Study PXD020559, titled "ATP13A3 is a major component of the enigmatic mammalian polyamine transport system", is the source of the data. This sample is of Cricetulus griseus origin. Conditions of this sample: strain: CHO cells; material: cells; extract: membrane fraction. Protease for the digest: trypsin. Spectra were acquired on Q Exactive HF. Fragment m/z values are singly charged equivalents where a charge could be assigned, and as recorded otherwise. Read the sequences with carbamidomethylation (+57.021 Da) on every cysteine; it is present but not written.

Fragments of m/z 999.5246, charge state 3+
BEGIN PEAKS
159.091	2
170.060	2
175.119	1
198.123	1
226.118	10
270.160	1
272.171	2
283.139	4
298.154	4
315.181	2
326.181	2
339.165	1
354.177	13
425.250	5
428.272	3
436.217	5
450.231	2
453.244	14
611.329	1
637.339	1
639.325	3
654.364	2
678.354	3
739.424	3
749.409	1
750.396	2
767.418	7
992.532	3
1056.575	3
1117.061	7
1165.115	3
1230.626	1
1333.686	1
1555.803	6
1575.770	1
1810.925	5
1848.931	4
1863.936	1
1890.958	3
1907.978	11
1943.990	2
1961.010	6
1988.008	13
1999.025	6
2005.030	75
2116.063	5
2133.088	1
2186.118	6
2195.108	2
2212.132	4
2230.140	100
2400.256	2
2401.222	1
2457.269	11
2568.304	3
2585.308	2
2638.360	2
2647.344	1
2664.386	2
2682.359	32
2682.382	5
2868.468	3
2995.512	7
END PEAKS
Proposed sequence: KWPQGAVPQPPPSAPATTEVTTTPERPR (confident)
Monoisotopic mass: 2995.5516 Da; Error: +0.1 ppm; Explained intensity: 76%; Bonds covered: 17 of 27; Observed mass: 2995.552 Da; Stretches of unproven order: P12-A14, P15-E19, V20-T23, P24-E25
Identified fragments:
175.119: y1+
272.171: y2+
428.272: y3+
654.364: y5+
1056.575: y9+
1555.803: y14+
1810.925: y17+
1907.978: y18+
2005.030: y19+
2133.088: y20+
2230.140: y21+
1165.115: y22++
2400.256: y23+
2457.269: y24+
2585.308: y25+
2682.382: y26+
2868.468: y27+
315.181: b2+
767.418: b7+
992.532: b9+
637.339: y5-NH3+
1890.958: y18-NH3+
1988.008: y19-NH3+
2116.063: y20-NH3+
2212.132: y21-H2O+
2568.304: y25-NH3+
2664.386: y26-H2O+
298.154: b2-NH3+
749.409: b7-H2O+
750.396: b7-NH3+
739.424: a7+
198.123: int PQ-CO
226.118: int PQ
283.139: int PQG
354.177: int PQGA
450.231: int PPPSA
453.244: int PQGAV
159.091: imm. W